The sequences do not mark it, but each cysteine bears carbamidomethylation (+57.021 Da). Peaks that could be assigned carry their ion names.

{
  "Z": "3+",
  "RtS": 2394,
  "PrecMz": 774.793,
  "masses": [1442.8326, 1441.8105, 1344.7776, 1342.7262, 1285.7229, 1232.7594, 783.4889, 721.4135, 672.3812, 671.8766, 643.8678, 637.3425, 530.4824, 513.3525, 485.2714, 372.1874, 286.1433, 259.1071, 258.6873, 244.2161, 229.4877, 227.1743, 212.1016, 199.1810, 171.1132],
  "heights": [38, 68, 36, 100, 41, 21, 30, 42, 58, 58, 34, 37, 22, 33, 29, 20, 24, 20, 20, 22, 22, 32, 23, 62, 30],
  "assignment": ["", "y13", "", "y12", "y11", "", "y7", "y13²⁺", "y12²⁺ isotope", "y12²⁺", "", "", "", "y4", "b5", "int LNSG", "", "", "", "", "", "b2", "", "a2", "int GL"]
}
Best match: ILNSGLLAVVGPYEINGVPLKR (good)
PTMs: none
Chemical formula: C107H180N28O29
Monoisotopic mass: 2321.3471 Da
Explained intensity: 65%
Cleavages seen: 7 of 21
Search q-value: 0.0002
Residues the ladder does not order: N3-G5, L6-V9, P12-I15, N16-V18, P19-R22

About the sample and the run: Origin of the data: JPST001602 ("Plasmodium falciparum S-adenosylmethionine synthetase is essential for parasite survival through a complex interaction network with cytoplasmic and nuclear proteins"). Conditions of this sample: organism: Plasmodium falciparum; strain: NF54; extract: streptavidin pull-down of biotinylated proteins; method: nanoLC-MS/MS Orbitrap Exploris 480 DDA positive mode. Proteins were proteolysed with trypsin. The experiment used HCD for fragmentation.